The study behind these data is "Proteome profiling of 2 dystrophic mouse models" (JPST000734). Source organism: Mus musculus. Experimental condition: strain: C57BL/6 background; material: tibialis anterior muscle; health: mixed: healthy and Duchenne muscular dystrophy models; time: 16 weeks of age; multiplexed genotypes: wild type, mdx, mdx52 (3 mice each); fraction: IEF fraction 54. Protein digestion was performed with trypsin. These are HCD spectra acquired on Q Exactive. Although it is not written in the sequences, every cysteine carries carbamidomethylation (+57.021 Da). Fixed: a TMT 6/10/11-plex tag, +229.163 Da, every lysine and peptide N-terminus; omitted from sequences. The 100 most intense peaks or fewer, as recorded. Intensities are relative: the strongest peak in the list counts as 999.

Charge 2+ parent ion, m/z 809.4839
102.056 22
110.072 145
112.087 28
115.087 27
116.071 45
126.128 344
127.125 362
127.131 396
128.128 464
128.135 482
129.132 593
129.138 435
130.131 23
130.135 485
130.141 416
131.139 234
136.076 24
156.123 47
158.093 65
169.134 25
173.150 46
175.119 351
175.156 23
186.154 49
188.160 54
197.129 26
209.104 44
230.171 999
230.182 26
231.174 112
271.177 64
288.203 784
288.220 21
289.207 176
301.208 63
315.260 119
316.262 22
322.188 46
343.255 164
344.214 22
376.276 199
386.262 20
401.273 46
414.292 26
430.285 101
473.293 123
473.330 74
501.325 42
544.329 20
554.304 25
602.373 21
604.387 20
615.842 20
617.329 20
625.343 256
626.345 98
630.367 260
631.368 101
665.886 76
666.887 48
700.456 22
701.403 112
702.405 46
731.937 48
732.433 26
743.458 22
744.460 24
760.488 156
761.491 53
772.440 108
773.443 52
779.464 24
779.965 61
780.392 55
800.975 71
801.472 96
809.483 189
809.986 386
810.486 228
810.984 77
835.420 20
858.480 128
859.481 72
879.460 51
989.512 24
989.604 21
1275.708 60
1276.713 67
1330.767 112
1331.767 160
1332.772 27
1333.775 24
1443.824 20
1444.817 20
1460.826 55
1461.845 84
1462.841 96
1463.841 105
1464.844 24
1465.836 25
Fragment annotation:
102.056,immonium E
112.087,immonium R-17
126.128,reporter
127.125,reporter
127.131,reporter
128.128,reporter
128.135,reporter
129.132,reporter
129.138,reporter
130.131,reporter
130.135,reporter
130.141,reporter
131.139,reporter
158.093,y1-17
175.119,y1
230.171,intact tag
231.174,intact tag 13C
271.177,y2-17
288.203,y2
289.207,y2 13C
315.260,a1
316.262,a1 13C
343.255,b1
430.285,b2
473.330,a3
501.325,b3
602.373,a4
630.367,b4
631.368,b4 13C
665.886,b8^2+
701.403,int. LDKD
702.405,int. LDKD 13C
743.458,b5
760.488,y4
761.491,y4 13C
800.975,precursor-17^2+
801.472,precursor-17^2+ 13C
809.483,precursor^2+
858.480,b6
859.481,b6 13C
1275.708,y9
1276.713,y9 13C
1330.767,b8
1331.767,b8 13C
1332.772,b8 13C2
1333.775,b8 13C3
Putative IDs: {"LSAELDKDLR": 0.99}
Modifications: only the fixed ones; Molecular formula: C65[13C]8H126N16[15N]2O22; Backbone bonds with an ion: 8 of 9; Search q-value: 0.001; Neutral mass: 1616.953 Da